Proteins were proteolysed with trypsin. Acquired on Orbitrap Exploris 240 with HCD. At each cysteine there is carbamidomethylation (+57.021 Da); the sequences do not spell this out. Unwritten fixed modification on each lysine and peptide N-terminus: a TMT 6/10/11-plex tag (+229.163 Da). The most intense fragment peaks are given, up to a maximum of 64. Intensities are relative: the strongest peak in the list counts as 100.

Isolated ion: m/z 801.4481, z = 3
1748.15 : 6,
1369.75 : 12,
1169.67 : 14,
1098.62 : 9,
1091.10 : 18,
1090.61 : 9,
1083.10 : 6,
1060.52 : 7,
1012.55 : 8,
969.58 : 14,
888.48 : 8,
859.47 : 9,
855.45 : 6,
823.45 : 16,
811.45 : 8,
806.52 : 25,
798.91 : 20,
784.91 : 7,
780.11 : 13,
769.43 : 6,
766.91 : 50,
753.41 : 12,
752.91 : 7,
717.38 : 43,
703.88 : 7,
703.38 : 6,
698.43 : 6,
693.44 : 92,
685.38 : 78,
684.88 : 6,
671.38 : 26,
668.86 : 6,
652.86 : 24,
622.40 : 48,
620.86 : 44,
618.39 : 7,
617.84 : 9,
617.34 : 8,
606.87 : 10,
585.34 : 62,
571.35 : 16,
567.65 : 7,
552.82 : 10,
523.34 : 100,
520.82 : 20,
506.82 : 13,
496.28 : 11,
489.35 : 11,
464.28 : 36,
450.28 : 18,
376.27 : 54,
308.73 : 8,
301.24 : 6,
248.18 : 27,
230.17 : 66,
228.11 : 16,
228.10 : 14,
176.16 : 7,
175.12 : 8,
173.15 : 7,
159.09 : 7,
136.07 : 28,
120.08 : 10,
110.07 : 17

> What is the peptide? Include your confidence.
M[+15.9949]KQELEAEYLAVFK
Posterior probability: 99%

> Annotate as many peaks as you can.
120.08 immonium F, 136.07 immonium Y, 230.17 whole tag, 376.27 y1, 496.28 b4(2+), 523.34 y2, 552.82 b5(2+), 617.34 b6(2+), 617.84 b6(2+) iso1, 622.40 y3, 652.86 b7(2+), 693.44 y4, 717.38 b8(2+), 780.11 prec-CH4SO(3+), 798.91 b9(2+), 806.52 y5, 855.45 b10(2+), 969.58 y6, 1098.62 y7, 1169.67 y8, 1369.75 b8-CH4SO

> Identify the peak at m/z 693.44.
m/z 693.44: y4, the last 4 residues (AVFK), charge 1+.

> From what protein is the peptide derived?
Sorting nexin-5 (Snx5, Q9D8U8), residues 124 to 137.

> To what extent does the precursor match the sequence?
Expected m/z 801.4585; deviation -12.9 ppm.